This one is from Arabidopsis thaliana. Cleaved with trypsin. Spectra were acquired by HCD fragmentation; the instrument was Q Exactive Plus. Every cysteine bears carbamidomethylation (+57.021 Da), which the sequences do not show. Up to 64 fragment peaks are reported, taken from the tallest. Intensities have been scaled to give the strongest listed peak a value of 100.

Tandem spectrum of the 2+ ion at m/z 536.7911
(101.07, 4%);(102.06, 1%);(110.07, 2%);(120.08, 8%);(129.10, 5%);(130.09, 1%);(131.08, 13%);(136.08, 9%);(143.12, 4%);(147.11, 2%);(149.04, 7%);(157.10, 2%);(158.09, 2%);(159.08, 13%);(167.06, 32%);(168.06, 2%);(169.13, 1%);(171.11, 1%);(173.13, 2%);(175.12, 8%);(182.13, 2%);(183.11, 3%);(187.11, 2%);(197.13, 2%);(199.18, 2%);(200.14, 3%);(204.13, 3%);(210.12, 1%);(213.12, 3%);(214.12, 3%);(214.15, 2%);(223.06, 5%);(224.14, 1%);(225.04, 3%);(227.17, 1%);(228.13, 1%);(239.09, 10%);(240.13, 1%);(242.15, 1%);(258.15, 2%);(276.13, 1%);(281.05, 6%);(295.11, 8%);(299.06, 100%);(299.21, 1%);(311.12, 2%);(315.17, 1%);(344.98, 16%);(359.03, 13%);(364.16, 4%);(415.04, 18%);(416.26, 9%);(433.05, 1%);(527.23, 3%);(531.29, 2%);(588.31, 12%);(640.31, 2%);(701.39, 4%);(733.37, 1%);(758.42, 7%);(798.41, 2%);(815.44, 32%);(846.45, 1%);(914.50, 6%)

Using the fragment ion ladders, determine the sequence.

The neutral mass of the precursor (m/z 536.7911, 2+) is 1071.568 Da.

The y-ion series, read from the C-terminus, with a start of 19.018 (water plus a proton):
y1 175.12: +156.10 = R
y3 416.26: +241.14 = maybe L/I + Q; order not shown
y4 531.29: +115.03 = D
y5 588.31: +57.02 = G
y6 701.39: +113.08 = L/I
y7 758.42: +57.03 = G
y8 815.44: +57.02 = G
y9 914.50: +99.06 = V
End of the y ladder to MH+: 158.07 = maybe A + S, or G + T; order not shown

b ladder, starting at 1.007 for a proton, read from the N-terminus:
b2 159.08: +158.07 = maybe A + S, or G + T; order not shown
b3 258.15: +99.07 = V
b4 315.17: +57.02 = G

Result: {158.07}VGGLGD{241.14}R, incomplete where a mass is shown. L = Leu or Ile.

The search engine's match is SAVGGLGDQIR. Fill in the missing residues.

158.07: SA, 158.069 by calculation
241.14: QI, 241.143 by calculation
Peptide mass: 1071.567 Da (calculated).

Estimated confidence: 99%
Fragment assignments: 175.12 [y_1] | 416.26 [y_3] | 531.29 [y_4] | 588.31 [y_5] | 701.39 [y_6] | 758.42 [y_7] | 815.44 [y_8] | 914.50 [y_9] | 159.08 [b_2] | 258.15 [b_3] | 315.17 [b_4] | 158.09 [y_1-NH3] | 798.41 [y_8-NH3] | 240.13 [b_3-H2O] | 131.08 [a_2] | 214.12 [int VGG] | 228.13 [int AVG] | 101.07 [immonium Q]